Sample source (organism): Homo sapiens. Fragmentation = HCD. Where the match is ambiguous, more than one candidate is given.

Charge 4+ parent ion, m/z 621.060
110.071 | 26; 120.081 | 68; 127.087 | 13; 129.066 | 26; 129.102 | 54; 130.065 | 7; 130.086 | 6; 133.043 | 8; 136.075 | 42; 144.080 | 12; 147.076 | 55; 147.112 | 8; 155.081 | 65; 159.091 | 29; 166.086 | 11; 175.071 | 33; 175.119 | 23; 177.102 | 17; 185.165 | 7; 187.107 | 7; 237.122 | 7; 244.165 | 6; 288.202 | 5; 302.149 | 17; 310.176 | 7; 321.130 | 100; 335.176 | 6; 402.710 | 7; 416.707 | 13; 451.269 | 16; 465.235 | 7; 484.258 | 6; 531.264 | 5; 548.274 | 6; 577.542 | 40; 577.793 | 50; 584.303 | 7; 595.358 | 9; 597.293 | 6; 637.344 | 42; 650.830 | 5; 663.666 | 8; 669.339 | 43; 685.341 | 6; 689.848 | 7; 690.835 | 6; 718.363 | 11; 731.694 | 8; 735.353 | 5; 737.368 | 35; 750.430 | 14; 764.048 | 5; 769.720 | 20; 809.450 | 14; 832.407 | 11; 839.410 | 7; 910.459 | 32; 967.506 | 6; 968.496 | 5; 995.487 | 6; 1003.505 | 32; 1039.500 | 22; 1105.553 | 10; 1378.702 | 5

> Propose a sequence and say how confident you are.
SSPGFPNRYPPNKEC[Carbamidomethyl]IWYIR
Certainty: very strong, 99%
Alternative assignments: none

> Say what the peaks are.
120.081 immonium F
155.081 internal PG
147.076 a2
577.793 y18^4 isotope
669.339 y15^3
637.344 y4
136.075 immonium Y
577.542 y18^4
737.368 y17^3
175.071 b2
910.459 y6
1003.505 y15^2
159.091 immonium W
175.119 y1
1039.500 y7
302.149 internal PGF
451.269 y3
750.430 y5
127.087 internal PG-28
718.363 y16^3
1105.553 y17^2
133.043 immonium C(cam)
584.303 y8^2
689.848 y10^2
1378.702 y10
288.202 y2
531.264 internal PNRY